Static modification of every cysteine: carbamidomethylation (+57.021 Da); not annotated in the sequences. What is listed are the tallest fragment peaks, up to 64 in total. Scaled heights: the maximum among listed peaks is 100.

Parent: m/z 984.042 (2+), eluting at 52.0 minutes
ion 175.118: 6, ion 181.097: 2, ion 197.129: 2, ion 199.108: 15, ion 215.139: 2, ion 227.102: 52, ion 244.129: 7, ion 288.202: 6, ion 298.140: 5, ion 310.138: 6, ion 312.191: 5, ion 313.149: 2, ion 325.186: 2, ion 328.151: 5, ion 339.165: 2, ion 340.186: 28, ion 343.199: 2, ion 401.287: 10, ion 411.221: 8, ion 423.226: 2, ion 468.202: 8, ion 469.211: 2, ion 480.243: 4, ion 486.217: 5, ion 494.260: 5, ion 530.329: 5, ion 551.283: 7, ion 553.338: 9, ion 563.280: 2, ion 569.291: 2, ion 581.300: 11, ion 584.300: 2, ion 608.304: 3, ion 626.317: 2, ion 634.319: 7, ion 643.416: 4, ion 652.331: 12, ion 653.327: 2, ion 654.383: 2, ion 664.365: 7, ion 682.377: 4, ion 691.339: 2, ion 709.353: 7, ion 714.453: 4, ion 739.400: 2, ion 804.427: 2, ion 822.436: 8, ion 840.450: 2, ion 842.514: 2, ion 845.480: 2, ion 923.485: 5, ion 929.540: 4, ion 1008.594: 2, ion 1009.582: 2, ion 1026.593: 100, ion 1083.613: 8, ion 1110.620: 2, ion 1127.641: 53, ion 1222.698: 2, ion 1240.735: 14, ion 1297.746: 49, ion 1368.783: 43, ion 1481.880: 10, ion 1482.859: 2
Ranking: {"TGTPEIAGLTPSQALEIIR": "99%"}
Formula: C86H147N23O29
Calculated monoisotopic mass: 1966.0735 Da
Matched intensity: 85%
Cleavages seen: 14 of 18
Organism: Homo sapiens
Neutral mass: 1966.069 Da
Order not shown by the fragments: T1-E5
Annotated peaks: 1026.593 = y9+ | 1127.641 = y10+ | 227.102 = internal PE | 1297.746 = y12+ | 1368.783 = y13+ | 340.186 = internal PEI | 199.108 = internal TP | 1240.735 = y11+ | 652.331 = b7-H2O+ | 581.300 = b6-H2O+ | 1481.880 = y14+ | 401.287 = y3+ | 822.436 = b9-H2O+ | 468.202 = b5-H2O+ | 411.221 = internal PEIA | 709.353 = b8-H2O+ | 175.118 = y1+ | 310.138 = internal TPE-H2O | 288.202 = y2+ | 923.485 = b10-H2O+ | 328.151 = internal TPE | 312.191 = internal LTP | 486.217 = b5+ | 530.329 = y4+ | 929.540 = y8+ | 714.453 = y6+ | 643.416 = y5+ | 840.450 = b9+ | 313.149 = internal PSQ | 197.129 = internal LT-H2O | 1110.620 = y10-NH3+ | 1009.582 = y9-NH3+ | 181.097 = internal TP-H2O | 343.199 = internal AGLT | 842.514 = y7+ | 1008.594 = y9-H2O+ | 1222.698 = y11-H2O+ | 845.480 = y16-H2O++ | 339.165 = b4-H2O+ | 626.317 = internal PSQALE | 215.139 = internal LT

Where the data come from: The specimen is from Homo sapiens. Spectra were acquired by HCD fragmentation.